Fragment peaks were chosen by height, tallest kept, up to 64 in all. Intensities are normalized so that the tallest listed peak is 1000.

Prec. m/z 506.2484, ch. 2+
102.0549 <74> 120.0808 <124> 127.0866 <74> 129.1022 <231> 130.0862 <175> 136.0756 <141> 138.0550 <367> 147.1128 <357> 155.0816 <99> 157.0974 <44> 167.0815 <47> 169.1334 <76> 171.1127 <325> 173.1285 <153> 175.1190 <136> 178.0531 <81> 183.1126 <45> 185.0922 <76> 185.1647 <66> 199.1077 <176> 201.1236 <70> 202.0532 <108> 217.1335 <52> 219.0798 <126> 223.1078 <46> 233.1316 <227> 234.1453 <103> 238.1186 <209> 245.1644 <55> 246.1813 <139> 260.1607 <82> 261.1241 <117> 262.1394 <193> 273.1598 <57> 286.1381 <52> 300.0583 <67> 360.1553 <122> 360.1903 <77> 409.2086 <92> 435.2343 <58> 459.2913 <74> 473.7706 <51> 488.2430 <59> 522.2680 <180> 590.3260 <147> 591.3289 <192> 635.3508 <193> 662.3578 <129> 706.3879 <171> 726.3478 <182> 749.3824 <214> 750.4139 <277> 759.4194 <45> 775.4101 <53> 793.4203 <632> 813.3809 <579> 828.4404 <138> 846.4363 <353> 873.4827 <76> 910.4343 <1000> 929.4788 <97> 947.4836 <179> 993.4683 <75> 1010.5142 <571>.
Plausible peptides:
* AM[+15.9949]SALSPYR, probability 0.90
Mods: oxidation on M2
Formula: C43H70N12O14S
Precursor error: -3.2 ppm
Intensity explained: 17%
Bond coverage: 6 of 8
Precursor neutral mass: 1010.482 Da
Residues the ladder does not order: A1-M2, P7-Y8
Marked peaks: 136.0756 Y immonium; 155.0816 b(2)-CH4SO; 175.1190 y(1); 219.0798 b(2); 435.2343 y(3); 522.2680 y(4); 635.3508 y(5); 706.3879 y(6); 775.4101 y(7)-H2O; 793.4203 y(7)

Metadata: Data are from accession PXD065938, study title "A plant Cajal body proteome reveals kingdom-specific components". Sample organism: Nicotiana benthamiana. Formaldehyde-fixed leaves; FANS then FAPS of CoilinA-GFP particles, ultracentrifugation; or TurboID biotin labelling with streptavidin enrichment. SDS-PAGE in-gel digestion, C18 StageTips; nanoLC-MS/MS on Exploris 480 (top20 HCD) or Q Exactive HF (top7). Sample conditions: material: leaf nuclear fractions and isolated Cajal bodies; extract: fluorescence-activated sorted nuclei and particles, crosslink reversed; method: label-free, Orbitrap Exploris 480, top20 HCD; pooled peak list. Digested with trypsin. The software merged each recognised isotope cluster into one peak at charge 1.